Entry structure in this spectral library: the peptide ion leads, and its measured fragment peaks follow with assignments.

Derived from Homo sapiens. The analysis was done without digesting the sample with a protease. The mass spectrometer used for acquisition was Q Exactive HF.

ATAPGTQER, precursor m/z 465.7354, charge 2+
70.07	9	immonium P
83.70	4	?
83.71	1	?
87.04	1	?
127.09	2	?
129.10	5	?
130.77	1	?
130.79	6	?
130.80	3	?
145.10	4	a2
147.11	1	?
152.06	1	?
155.08	19	b2-H2O
167.15	9	?
173.09	5	b2
175.12	3	y1
181.10	3	?
226.12	10	b3-H2O
379.69	4	y7^2
449.22	1	?
533.27	3	y4
572.28	1	y5-H2O
590.29	16	y5
669.33	14	y6-H2O
687.34	100	y6
757.46	2	?
758.38	7	y7
768.94	1	?
Est. probability: 99%

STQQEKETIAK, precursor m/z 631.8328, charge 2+
101.07	9	immonium Q
112.05	3	?
116.07	2	?
129.10	10	y1-H2O
130.09	7	y1-NH3
130.78	2	?
130.79	5	?
136.06	2	?
142.09	1	?
147.11	13	y1
152.06	1	?
161.09	4	a2
171.08	5	b2-H2O
189.09	5	b2
200.14	3	y2-H2O
218.15	16	y2
240.10	2	?
257.12	4	int(QQ)
285.16	3	?
299.13	4	b3-H2O
331.23	1	y3
334.17	1	?
432.28	5	y4
445.20	2	b4
464.76	1	y8-H2O^2
520.27	2	?
523.15	1	?
543.31	2	y5-H2O
561.32	5	y5
574.25	2	b5
588.82	2	?
593.80	1	?
595.35	1	?
608.46	1	?
614.08	1	?
623.32	3	prec-NH3^2
689.42	8	y6
818.46	12	y7
831.38	3	b7
914.42	4	b8-H2O
929.50	6	y8-NH3
932.43	10	b8
946.52	14	y8
1027.51	2	b9-H2O
1040.53	2	?
1045.52	5	b9
1056.56	22	y9-H2O
1074.58	15	y9
1116.54	1	?
1175.62	8	y10
1179.89	2	?
1197.90	3	?
1235.85	1	?
1244.63	13	?
1262.66	100	prec
Est. probability: 99%